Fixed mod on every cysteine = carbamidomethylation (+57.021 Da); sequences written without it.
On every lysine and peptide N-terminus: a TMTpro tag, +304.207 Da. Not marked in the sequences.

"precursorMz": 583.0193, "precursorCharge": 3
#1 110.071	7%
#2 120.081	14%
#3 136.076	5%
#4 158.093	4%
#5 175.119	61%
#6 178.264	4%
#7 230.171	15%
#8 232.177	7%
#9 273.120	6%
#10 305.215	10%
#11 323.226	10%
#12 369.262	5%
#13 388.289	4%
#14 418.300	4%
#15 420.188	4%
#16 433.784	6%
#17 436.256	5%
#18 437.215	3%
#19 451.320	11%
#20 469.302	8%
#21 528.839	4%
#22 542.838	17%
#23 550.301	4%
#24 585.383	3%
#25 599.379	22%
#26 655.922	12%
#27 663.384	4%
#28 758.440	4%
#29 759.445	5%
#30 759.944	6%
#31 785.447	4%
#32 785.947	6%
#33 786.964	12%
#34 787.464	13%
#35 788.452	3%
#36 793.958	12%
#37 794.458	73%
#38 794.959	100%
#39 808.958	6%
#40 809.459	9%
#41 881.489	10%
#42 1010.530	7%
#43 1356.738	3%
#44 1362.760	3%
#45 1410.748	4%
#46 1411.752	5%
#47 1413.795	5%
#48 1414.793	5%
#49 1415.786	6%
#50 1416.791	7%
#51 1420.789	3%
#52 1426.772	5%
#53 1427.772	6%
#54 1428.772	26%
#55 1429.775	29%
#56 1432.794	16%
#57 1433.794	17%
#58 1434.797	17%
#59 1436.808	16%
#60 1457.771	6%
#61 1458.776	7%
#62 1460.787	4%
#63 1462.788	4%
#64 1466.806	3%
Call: KEAFLLFDR
Conf.: very strong
Close rivals: none in contention
Mods: only the fixed ones
Chemical formula: C70[13C]14H133N15[15N]4O20
Mass error: +2.0 ppm
Intensity explained: 31%
Precursor neutral mass: 1746.036 Da
Peptide ends: one end was not made by the enzyme
Residues whose order the peaks leave open: F7-D8
Explained peaks: 120.081: imm F, 158.093: y1-NH3, 175.119: y1, 273.120: y2-NH3, 305.215: intact tag, 369.262: b1++, 420.188: y3-NH3, 433.784: b2++, 437.215: y3, 469.302: b3++, 542.838: b4++, 550.301: y4, 599.379: b5++, 655.922: b6++, 663.384: y5, 786.964: b8++, 787.464: b8++ isotope, 881.489: y7, 1010.530: y8

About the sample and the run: The sample under study is from Mus musculus. Conditions of this sample: material: heart. Proteolysis was carried out with trypsin. Data were collected with HCD fragmentation on Orbitrap Fusion Lumos.